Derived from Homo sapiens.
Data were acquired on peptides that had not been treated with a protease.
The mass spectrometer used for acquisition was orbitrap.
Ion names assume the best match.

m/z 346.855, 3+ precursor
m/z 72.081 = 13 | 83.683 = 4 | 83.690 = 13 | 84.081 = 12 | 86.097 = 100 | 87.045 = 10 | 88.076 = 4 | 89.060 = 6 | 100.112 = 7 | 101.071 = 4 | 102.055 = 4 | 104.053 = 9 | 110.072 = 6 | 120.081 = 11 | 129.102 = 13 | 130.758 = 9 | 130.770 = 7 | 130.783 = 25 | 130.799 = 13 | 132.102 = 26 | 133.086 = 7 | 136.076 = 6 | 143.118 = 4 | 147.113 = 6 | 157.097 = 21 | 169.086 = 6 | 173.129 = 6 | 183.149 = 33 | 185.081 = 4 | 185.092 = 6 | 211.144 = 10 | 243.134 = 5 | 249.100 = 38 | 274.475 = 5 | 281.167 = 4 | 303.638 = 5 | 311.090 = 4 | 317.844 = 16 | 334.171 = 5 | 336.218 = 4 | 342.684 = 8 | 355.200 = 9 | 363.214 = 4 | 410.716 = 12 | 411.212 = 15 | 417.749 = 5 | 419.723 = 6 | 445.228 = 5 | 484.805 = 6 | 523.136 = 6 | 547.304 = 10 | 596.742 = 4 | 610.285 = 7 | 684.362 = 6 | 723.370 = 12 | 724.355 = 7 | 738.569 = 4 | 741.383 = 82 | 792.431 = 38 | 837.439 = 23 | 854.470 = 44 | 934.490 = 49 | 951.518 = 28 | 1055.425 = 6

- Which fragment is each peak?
  132.10,y1+
547.30,y4+
684.36,y5+
342.68,y5++
741.38,y6+
854.47,y7+
951.52,y8+
317.84,y8+++
185.09,b2+
355.20,b4+
243.13,y2-NH3+
334.17,y5-NH3++
724.36,y6-NH3+
837.44,y7-NH3+
934.49,y8-NH3+
445.23,b8-H2O++
157.10,a2+
183.15,internal PL-CO
211.14,internal PL
86.10,immonium L/I
101.07,immonium Q
104.05,immonium M
110.07,immonium H

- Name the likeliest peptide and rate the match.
  SPLGHRMQL
Est. probability: 99%
Alternatives: n/a